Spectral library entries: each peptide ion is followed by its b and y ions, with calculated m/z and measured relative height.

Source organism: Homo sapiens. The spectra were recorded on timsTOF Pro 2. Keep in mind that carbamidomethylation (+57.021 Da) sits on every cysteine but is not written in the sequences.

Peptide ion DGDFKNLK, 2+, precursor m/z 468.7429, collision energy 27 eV
(260.197) 55 y2,
(288.083) 24 b3,
(374.240) 57 y3,
(435.151) 65 b4,
(502.335) 90 y4,
(563.246) 59 b5,
(649.403) 78 y5,
(677.289) 47 b6,
(764.430) 43 y6,
(790.373) 100 b7,
(821.452) 27 y7

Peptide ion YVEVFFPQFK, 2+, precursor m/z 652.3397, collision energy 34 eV
(263.139) 46 b2,
(294.181) 63 y2,
(392.182) 39 b3,
(422.240) 68 y3,
(491.250) 61 b4,
(519.293) 90 y4,
(666.361) 57 y5,
(813.429) 39 y6,
(912.498) 100 y7,
(1041.540) 89 y8,
(1140.609) 39 y9

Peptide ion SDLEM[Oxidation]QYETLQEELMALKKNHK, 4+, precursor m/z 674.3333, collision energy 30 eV
(445.193) 56 b4,
(485.287) 59 y8^2,
(592.228) 36 b5,
(606.350) 75 y10^2,
(670.871) 100 y11^2,
(720.287) 51 b6,
(734.901) 42 y12^2,
(791.443) 68 y13^2,
(838.526) 10 y7,
(841.967) 55 y14^2,
(906.488) 48 y15^2,
(969.566) 34 y8,
(988.020) 43 y16^2,
(1082.650) 32 y9,
(1226.525) 32 b10

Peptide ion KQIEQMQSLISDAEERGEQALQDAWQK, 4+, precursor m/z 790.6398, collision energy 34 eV
(499.287) 32 b4,
(532.288) 36 y4,
(544.280) 85 y9^2,
(627.346) 53 b5,
(643.842) 85 b11^2,
(647.315) 76 y5,
(758.387) 70 b6,
(775.373) 100 y6,
(879.924) 55 y15^2,
(886.445) 65 b7,
(888.457) 26 y7,
(937.437) 66 y16^2,
(973.477) 37 b8,
(980.953) 62 y17^2,
(1037.000) 49 b18^2,
(1037.495) 32 y18^2,
(1086.561) 25 b9,
(1087.553) 40 y9,
(1137.553) 56 y20^2

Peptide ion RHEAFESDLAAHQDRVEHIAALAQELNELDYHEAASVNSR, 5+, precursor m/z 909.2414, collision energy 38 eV
(485.739) 10 y9^2,
(567.270) 64 y10^2,
(633.331) 82 y6,
(682.821) 83 b12^2,
(704.369) 43 y7,
(770.358) 62 b6,
(804.363) 38 b14^2,
(833.411) 87 y8,
(857.390) 44 b7,
(859.411) 45 y15^2,
(923.932) 82 y16^2,
(970.470) 100 y9,
(972.417) 33 b8,
(987.961) 52 y17^2,
(1023.480) 45 y18^2,
(1064.999) 10 b18^2,
(1080.022) 63 y19^2,
(1085.501) 99 b9,
(1115.540) 52 y20^2,
(1133.533) 50 y10,
(1151.059) 12 y21^2,
(1249.120) 62 b22^2,
(1284.639) 90 b23^2

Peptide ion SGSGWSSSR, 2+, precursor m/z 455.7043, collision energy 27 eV
(289.114) 41 b4,
(349.183) 47 y3,
(436.215) 81 y4,
(475.194) 36 b5,
(562.226) 16 b6,
(622.294) 58 y5,
(679.316) 91 y6,
(766.348) 100 y7,
(823.369) 83 y8

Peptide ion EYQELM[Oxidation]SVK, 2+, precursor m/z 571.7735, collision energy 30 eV
(333.213) 42 y3,
(421.172) 40 b3,
(480.249) 42 y4,
(550.214) 15 b4,
(593.333) 44 y5,
(663.298) 23 b5,
(722.375) 68 y6,
(810.334) 23 b6,
(850.434) 100 y7,
(1013.497) 16 y8

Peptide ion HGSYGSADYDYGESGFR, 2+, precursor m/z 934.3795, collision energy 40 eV
(466.241) 100 y4,
(502.204) 64 b5,
(589.237) 76 b6,
(652.305) 61 y6,
(775.301) 71 b8,
(815.368) 63 y7,
(930.395) 87 y8,
(938.364) 89 b9,
(1053.391) 70 b10,
(1093.458) 87 y9,
(1279.523) 50 y11

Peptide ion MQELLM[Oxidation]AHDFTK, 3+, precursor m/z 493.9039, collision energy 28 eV
(395.229) 88 y3,
(489.739) 85 y8^2,
(502.233) 27 b4,
(510.256) 66 y4,
(543.241) 12 b9^2,
(546.281) 74 y9^2,
(610.803) 97 y10^2,
(615.317) 40 b5,
(647.315) 69 y5,
(718.352) 100 y6,
(833.390) 11 b7,
(865.387) 73 y7,
(978.471) 26 y8,
(1085.475) 73 b9,
(1091.555) 49 y9,
(1220.598) 11 y10

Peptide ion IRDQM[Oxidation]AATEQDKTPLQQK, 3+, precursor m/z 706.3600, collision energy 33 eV
(275.171) 59 y2,
(385.219) 39 b3,
(401.697) 56 b7^2,
(403.230) 19 y3,
(452.221) 75 b8^2,
(479.272) 70 y8^2,
(516.743) 100 b9^2,
(543.301) 72 y9^2,
(613.367) 84 y5,
(660.313) 52 b5,
(714.414) 72 y6,
(731.350) 24 b6,
(752.857) 44 b13^2,
(802.388) 57 b7,
(802.901) 71 y14^2,
(857.925) 61 b15^2,
(866.930) 48 y15^2,
(903.435) 18 b8,
(921.954) 10 b16^2,
(957.536) 68 y8,
(1032.478) 9 b9,
(1085.595) 17 y9,
(1160.536) 21 b10,
(1275.563) 31 b11,
(1315.685) 10 y11